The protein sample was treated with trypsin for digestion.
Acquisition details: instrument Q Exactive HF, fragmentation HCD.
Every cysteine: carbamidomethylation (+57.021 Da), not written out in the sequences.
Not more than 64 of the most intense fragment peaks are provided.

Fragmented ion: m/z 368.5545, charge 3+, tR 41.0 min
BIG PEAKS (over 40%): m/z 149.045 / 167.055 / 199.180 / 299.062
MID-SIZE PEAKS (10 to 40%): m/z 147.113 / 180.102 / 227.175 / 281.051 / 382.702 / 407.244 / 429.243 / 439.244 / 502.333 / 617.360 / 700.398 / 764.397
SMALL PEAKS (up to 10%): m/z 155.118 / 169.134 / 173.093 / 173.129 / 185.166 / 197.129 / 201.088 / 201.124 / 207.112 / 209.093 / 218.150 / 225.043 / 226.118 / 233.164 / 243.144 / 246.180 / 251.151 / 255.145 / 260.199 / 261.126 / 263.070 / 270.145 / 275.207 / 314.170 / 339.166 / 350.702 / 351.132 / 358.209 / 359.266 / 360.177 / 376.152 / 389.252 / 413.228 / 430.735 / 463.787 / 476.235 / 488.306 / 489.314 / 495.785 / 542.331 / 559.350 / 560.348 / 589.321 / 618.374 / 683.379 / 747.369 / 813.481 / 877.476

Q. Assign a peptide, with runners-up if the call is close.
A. ILLM(+15.99)DLNKK - almost certain

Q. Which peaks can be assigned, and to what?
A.
147.113 y1
275.207 y2
389.252 y3
502.333 y4
617.360 y5
764.397 y6
382.702 y6^2
877.476 y7
439.244 y7^2
495.785 y8^2
227.175 b2
700.398 y6-64
747.369 y6-17
350.702 y6-64^2
813.481 y7-64
407.244 y7-64^2
430.735 y7-17^2
463.787 y8-64^2
199.180 a2
376.152 int. LM(+15.99)D
Probably co-isolated: KQTALAELVK (3+, m/z 367.56): y2 246.180, b3 358.209, y3 359.266, b4 429.243, y4 488.306, b5 542.331